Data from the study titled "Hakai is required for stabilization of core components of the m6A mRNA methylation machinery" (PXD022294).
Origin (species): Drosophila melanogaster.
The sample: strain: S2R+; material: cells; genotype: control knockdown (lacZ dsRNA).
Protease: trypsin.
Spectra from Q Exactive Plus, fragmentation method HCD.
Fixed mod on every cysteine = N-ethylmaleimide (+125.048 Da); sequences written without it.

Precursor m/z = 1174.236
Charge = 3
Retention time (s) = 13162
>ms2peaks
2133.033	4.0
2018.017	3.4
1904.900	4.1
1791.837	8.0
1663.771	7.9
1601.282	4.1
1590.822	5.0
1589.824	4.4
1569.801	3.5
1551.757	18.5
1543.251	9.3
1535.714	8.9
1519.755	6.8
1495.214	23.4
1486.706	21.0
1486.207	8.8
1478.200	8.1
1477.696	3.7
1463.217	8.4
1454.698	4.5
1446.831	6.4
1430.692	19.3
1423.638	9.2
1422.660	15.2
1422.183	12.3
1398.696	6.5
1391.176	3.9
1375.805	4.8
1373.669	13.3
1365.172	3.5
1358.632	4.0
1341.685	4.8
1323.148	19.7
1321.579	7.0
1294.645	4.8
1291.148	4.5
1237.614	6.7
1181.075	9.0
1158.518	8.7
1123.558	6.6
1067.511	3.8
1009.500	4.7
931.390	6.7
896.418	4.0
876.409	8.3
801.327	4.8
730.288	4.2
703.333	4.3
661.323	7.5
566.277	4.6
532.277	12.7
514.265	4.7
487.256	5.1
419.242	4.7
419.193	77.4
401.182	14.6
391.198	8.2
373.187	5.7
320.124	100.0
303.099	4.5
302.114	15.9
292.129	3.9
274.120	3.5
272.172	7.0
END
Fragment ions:
* 272.17 = y2+ +PR
* 419.24 = y3+ +F
* 566.28 = y4+ +M[+15.9949]
* 703.33 = y5+ +H
* 931.39 = y6+ +C
* 1158.52 = y8+ +NL
* 1321.58 = y9+ +Y
* 1535.71 = y11+ +LT
* 1663.77 = y12+ +Q
* 1791.84 = y13+ +Q
* 896.42 = y13++
* 1904.90 = y14+ +L
* 2018.02 = y15+ +L
* 1009.50 = y15++
* 2133.03 = y16+ +D
* 1123.56 = y17++ +I
* 1181.08 = y18++ +D
* 1237.61 = y19++ +L
* 1294.65 = y20++ +N
* 1323.15 = y21++ +G
* 1373.67 = y22++ +T
* 1430.69 = y23++ +N
* 1495.21 = y24++ +E
* 1601.28 = y26++ +VI
* 320.12 = b2+ +[+42.0106]-YN
* 419.19 = b3+ +V
* 532.28 = b4+ +I
* 661.32 = b5+ +E
* 876.41 = b7+ +NT
* 1478.20 = b24++
* 1358.63 = y10-CH4SO+
* 1291.15 = y21-CH4SO++
* 1365.17 = y22-NH3++
* 1398.70 = y23-CH4SO++
* 1422.18 = y23-NH3++
* 1463.22 = y24-CH4SO++
* 1486.21 = y24-H2O++
* 1486.71 = y24-NH3++
* 1543.25 = y25-NH3++
* 302.11 = b2-H2O+
* 303.10 = b2-NH3+
* 401.18 = b3-H2O+
* 514.27 = b4-H2O+
* 292.13 = a2+
* 391.20 = a3+
Candidates:
* [+42.0106]-YNVIENTGNLDIDLLQQLTYNLCHM[+15.9949]FPR [85%]
* anything else [15%]
Calculated mass: 3519.6803 Da | Share of listed intensity explained: 82% | Precursor neutral mass: 3519.686 Da | Residues the ladder does not order: Y1-N2, L18-T19, N21-L22, P27-R28